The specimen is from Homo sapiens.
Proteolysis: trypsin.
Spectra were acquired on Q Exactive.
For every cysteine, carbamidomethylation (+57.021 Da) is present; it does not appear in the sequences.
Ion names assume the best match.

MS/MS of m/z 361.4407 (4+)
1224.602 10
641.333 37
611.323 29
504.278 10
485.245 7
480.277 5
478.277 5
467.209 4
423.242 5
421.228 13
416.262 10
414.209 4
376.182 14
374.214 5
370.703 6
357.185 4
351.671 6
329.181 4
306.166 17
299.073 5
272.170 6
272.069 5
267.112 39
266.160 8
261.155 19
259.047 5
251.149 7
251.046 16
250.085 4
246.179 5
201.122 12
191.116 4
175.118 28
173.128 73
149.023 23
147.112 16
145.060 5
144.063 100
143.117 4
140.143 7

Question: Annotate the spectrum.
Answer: 147.11 = y1, 261.16 = y3, 376.18 = y4, 504.28 = y5, 641.33 = y6, 370.70 = y7²⁺, 421.23 = y8²⁺, 201.12 = b2, 329.18 = b3, 1224.60 = y11-H2O, 173.13 = a2, 357.19 = precursor-NH3⁴⁺

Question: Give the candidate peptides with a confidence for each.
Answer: SIQCLTVHKN[Deamidated]GGK, probability 99%

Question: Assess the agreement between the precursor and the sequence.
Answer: Calc. m/z 361.4410, error -0.7 ppm.

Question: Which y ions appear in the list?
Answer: y1, y3, y4, y5, y6, y7 and y8.